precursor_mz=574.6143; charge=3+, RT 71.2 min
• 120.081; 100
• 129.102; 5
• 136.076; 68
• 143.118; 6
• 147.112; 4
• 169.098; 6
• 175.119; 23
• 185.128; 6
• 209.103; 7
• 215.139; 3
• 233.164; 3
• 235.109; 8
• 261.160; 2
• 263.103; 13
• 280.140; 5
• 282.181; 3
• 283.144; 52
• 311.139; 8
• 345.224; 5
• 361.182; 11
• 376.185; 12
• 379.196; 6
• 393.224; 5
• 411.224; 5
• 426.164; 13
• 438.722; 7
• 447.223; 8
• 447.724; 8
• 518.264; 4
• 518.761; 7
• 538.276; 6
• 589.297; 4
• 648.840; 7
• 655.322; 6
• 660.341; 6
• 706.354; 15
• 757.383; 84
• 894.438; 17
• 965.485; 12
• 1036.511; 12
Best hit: FYDFLAAHPAIDADR [secure, 99%]
Modified residues: none
Theoretical neutral mass: 1720.8209 Da
Precursor mass error: +0.1 ppm
Intensity explained: 92%
Species: Paracoccus denitrificans
Observed mass: 1720.821 Da
Assignments:
  175.119 y1+
  361.182 y3+
  589.297 y5+
  660.341 y6+
  757.383 y7+
  379.196 y7++
  894.438 y8+
  447.724 y8++
  965.485 y9+
  1036.511 y10+
  518.761 y10++
  648.840 y12++
  706.354 y13++
  311.139 b2+
  426.164 b3+
  438.722 y8-H2O++
  283.144 a2+
  169.098 int PA
  185.128 int LA
  209.103 int AH
  233.164 int FL-CO
  235.109 int DF-CO
  261.160 int FL
  263.103 int DF
  280.140 int AAH
  282.181 int PAI
  376.185 int DFL
  393.224 int LAAH
  447.223 int DFLA
  120.081 immonium F
  136.076 immonium Y

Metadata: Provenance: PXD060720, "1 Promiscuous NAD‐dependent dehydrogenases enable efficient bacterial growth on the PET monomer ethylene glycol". Organism: Paracoccus denitrificans SD1. Experimental condition: material: cells. Proteolysis: trypsin. Fragmentation: HCD; instrument: Orbitrap Exploris 480.